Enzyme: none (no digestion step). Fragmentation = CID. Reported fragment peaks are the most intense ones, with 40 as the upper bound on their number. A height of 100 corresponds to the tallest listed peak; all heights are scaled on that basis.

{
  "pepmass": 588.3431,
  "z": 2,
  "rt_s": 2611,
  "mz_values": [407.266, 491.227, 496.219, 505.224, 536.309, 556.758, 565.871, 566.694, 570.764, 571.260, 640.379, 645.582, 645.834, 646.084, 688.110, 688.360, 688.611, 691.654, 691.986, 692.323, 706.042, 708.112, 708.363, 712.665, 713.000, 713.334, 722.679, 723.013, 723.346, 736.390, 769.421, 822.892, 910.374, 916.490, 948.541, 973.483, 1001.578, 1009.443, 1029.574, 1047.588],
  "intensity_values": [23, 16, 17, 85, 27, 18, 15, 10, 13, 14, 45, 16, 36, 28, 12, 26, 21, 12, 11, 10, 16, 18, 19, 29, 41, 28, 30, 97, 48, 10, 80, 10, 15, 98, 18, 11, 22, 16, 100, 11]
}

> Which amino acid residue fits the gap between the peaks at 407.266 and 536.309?
Spacing 129.043 -> glutamate (E), residue mass 129.043.

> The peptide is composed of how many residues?
Peptide length = 10 residues.

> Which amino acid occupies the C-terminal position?
K, that is, lysine.

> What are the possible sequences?
1) ARIVAEEFLK, probability 0.98

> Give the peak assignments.
mz,ion
407.266,y3
536.309,y4
640.379,b6
736.390,y6
769.421,b7
916.490,b8
948.541,y8
1001.578,a9
1029.574,b9

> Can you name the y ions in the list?
y3, y4, y6 and y8.

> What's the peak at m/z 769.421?
The ion b7 accounts for m/z 769.421: the first 7 residues (ARIVAEE), charge 1+.

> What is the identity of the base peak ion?
The ion at m/z 1029.574 is b9, corresponding to the first 9 residues (ARIVAEEFL), charge 1+.